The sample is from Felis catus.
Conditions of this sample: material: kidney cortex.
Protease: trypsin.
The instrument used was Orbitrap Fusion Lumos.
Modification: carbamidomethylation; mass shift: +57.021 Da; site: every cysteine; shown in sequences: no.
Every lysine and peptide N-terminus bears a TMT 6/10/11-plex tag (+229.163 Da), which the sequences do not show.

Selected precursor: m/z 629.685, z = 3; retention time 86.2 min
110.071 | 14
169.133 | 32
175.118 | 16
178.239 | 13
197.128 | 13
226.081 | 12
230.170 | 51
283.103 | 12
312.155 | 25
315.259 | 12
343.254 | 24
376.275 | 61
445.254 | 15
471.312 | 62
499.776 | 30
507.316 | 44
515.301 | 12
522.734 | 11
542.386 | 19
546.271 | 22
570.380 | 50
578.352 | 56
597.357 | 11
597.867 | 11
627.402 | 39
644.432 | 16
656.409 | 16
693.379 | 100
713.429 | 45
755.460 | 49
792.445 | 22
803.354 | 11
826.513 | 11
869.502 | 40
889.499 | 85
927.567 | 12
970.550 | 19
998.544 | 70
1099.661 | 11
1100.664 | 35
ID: IQVGQNEPVDAMK 99%
Elemental formula: C76[13C]8H141N19[15N]2O25S; Calculated mass: 1886.0337 Da; Matched intensity: 73%; From protein: Fatty acid hydroxylase domain-containing protein (FAXDC2, A0ABI7X008); Measured neutral mass: 1886.033 Da; Order not fixed by the main ion series: none
Interpreted peaks:
m/z 169.133: int PV-CO
m/z 197.128: int PV
m/z 230.170: cleaved tag
m/z 312.155: int PVD
m/z 315.259: a1
m/z 343.254: b1
m/z 376.275: y1
m/z 445.254: y6(2+)
m/z 471.312: b2
m/z 507.316: y2
m/z 542.386: a3
m/z 570.380: b3
m/z 578.352: y3
m/z 627.402: b4
m/z 693.379: y4
m/z 755.460: b5
m/z 792.445: y5
m/z 869.502: b6
m/z 889.499: y6
m/z 970.550: a7
m/z 998.544: b7